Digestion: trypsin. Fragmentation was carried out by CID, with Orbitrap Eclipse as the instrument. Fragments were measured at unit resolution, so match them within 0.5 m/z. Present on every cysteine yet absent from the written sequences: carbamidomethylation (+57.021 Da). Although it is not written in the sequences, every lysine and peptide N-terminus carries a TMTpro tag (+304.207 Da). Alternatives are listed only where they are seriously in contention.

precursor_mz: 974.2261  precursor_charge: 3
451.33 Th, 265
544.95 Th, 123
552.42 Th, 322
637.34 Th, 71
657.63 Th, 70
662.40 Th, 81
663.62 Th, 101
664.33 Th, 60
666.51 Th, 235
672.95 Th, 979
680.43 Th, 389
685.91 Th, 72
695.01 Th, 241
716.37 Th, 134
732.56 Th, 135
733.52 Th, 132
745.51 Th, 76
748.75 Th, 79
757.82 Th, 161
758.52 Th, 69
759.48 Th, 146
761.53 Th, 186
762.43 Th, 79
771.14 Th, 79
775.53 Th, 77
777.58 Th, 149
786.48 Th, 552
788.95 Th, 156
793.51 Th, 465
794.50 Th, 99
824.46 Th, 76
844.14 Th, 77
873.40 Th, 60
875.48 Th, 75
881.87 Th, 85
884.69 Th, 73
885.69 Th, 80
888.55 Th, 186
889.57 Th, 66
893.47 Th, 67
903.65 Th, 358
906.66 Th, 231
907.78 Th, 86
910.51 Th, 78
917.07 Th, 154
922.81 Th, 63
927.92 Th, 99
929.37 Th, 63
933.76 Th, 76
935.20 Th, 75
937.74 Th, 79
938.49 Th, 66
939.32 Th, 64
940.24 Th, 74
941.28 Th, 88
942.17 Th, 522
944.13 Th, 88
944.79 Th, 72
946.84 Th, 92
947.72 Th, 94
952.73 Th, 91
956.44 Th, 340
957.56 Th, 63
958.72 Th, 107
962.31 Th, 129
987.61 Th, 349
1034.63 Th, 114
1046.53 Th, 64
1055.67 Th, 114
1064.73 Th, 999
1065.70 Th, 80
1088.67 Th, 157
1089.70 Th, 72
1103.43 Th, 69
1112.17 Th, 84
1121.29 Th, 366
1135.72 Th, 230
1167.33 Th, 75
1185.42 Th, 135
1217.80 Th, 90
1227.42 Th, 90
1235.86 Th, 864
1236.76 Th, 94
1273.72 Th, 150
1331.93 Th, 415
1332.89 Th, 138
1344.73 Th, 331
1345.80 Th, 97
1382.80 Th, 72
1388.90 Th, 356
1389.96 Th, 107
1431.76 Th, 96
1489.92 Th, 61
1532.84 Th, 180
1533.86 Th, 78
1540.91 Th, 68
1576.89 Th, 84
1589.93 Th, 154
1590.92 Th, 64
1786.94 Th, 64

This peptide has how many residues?
23 residues long.

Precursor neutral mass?
Computed: 2919.656 Da. Method: (m/z − 1.00728) × 3.

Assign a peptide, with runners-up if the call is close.
1. PVQTSAVTGQASTGPVTQIIQTK - 0.99

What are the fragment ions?
451.33 -> y1; 544.95 -> b8++; 552.42 -> y2; 662.40 -> y3-H2O; 666.51 -> y9++; 672.95 -> b11++; 680.43 -> y3; 695.01 -> y10++; 716.37 -> b12++; 745.51 -> y11++; 775.53 -> y4-H2O; 786.48 -> b14-H2O++; 788.95 -> y12++; 793.51 -> y4; 794.50 -> y4 iso1; 824.46 -> y13++; 844.14 -> b15++; 884.69 -> b16-H2O++; 888.55 -> b6 or y14++; 893.47 -> b16++; 906.66 -> y5; 907.78 -> y5 iso1; 917.07 -> y15++; 935.20 -> b17-H2O++; 944.13 -> b17++; 958.72 -> y16-H2O++; 987.61 -> b7; 1034.63 -> y6; 1055.67 -> b19-H2O++; 1064.73 -> b19++; 1088.67 -> b8; 1089.70 -> b8 iso1; 1112.17 -> b20-H2O++; 1121.29 -> b20++; 1135.72 -> y7; 1185.42 -> b21++; 1217.80 -> y8-NH3; 1235.86 -> b22++; 1273.72 -> b10; 1331.93 -> y9; 1332.89 -> y9 iso1; 1344.73 -> b11; 1345.80 -> b11 iso1; 1388.90 -> y10; 1389.96 -> y10 iso1; 1431.76 -> b12; 1489.92 -> y11; 1532.84 -> b13; 1533.86 -> b13 iso1; 1576.89 -> y12; 1589.93 -> b14; 1590.92 -> b14 iso1

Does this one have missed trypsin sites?
Count: 0.

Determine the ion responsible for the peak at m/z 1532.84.
The peak at m/z 1532.84 is assigned to b13, which represents the first 13 residues (PVQTSAVTGQAST), charge 1+.

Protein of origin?
Host cell factor 1 (HCFC1, P51610), residues 691 to 713.

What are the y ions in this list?
y1, y2, y3, y4, y5, y6, y7, y9, y10, y11, y12, y13 and y15.